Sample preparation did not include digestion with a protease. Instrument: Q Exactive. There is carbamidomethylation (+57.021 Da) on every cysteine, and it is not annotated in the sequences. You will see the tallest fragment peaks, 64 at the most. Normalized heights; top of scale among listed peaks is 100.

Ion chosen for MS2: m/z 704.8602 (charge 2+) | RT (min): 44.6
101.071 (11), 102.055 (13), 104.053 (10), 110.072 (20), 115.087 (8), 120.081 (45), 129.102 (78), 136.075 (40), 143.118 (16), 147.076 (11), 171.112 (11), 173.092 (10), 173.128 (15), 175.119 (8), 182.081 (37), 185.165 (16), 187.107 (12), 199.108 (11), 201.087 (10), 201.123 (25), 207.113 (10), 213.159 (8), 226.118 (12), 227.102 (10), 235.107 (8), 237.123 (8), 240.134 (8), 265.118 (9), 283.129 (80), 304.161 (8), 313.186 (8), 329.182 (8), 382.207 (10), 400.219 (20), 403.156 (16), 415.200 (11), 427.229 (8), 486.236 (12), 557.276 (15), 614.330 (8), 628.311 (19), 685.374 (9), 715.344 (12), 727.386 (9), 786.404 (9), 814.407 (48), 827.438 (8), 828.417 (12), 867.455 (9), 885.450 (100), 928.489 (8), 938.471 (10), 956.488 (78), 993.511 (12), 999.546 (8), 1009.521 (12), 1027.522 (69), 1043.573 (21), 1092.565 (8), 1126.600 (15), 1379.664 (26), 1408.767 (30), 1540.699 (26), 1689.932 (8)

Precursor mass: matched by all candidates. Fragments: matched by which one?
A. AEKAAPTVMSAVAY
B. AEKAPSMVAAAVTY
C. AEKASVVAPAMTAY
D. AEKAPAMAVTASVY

Selected: B, AEKAPSMVAAAVTY.

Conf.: secure
Annotation: {"885.450": "b9", "283.129": "y2", "956.488": "b10", "1027.522": "b11", "814.407": "b8", "136.075": "immonium Y", "182.081": "y1", "201.123": "internal-VT", "400.219": "b4", "143.118": "internal-VA-28", "173.128": "internal-VT-28", "557.276": "internal-PSMVAA", "1126.600": "b12", "102.055": "immonium E", "486.236": "internal-PSMVA", "715.344": "b7", "171.112": "internal-VA", "415.200": "internal-PSMV", "938.471": "b10-18", "104.053": "immonium M", "201.087": "b2", "173.092": "a2", "382.207": "b4-18", "265.118": "y2-18", "614.330": "b13^2+", "928.489": "a10", "329.182": "b3", "313.186": "internal-VAAA"}